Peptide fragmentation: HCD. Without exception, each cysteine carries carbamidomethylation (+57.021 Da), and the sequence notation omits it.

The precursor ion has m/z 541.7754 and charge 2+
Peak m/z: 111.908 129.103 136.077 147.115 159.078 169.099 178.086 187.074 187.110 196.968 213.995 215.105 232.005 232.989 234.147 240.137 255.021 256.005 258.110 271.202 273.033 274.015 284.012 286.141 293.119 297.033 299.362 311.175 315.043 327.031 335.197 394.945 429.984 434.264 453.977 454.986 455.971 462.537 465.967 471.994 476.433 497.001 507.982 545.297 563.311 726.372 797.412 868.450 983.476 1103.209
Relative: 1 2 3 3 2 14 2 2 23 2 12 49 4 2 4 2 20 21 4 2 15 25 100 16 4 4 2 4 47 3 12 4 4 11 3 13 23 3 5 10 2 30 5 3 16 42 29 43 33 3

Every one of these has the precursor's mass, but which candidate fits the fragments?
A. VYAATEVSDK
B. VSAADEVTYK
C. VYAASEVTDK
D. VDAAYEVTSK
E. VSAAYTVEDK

Result: D, VDAAYEVTSK.

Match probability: 0.99
Ions assigned: {"147.115": "y1", "234.147": "y2", "335.197": "y3", "434.264": "y4", "563.311": "y5", "726.372": "y6", "797.412": "y7", "868.450": "y8", "983.476": "y9", "215.105": "b2", "286.141": "b3", "129.103": "y1-H2O", "545.297": "y5-H2O", "187.110": "a2", "159.078": "internal DA-CO", "187.074": "internal DA", "258.110": "internal DAA", "293.119": "internal YE", "136.077": "imm(Y)"}